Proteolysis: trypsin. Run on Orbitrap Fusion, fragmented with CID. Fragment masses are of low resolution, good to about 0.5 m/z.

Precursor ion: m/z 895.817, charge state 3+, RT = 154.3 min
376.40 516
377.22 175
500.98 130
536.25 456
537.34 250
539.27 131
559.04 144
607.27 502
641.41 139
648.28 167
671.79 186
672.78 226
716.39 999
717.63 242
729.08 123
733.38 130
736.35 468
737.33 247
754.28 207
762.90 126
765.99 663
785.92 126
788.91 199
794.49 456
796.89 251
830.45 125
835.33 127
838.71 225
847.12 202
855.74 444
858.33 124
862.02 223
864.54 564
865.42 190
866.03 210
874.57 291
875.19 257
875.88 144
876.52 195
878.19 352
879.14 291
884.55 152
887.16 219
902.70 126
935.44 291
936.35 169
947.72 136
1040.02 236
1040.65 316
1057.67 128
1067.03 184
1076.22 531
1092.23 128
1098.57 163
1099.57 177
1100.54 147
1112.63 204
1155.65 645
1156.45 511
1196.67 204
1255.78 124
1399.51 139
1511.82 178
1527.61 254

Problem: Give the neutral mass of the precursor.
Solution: Neutral mass = 3 × (m/z − 1.00728) = 2684.429 Da.

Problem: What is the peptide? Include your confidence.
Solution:
* (tmt)-AINLLTSGLTM(ox)AVGYAQEAC(cam)K(tmt), probability 0.99

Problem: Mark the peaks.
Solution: y1 376.40 | y1 13C 377.22 | y2 536.25 | y3 607.27 | b4 641.41 | b12^2 716.39 | y4 736.35 | y4 13C 737.33 | b13^2 765.99 | b14^2 794.49 | b6 855.74 | y5 864.54 | y5 13C 865.42 | b15^2 875.88 | b16-H2O^2 902.70 | y6 935.44 | y6 13C 936.35 | b18^2 1040.02 | y7 1098.57 | b9 1112.63 | y8 or b20^2 1155.65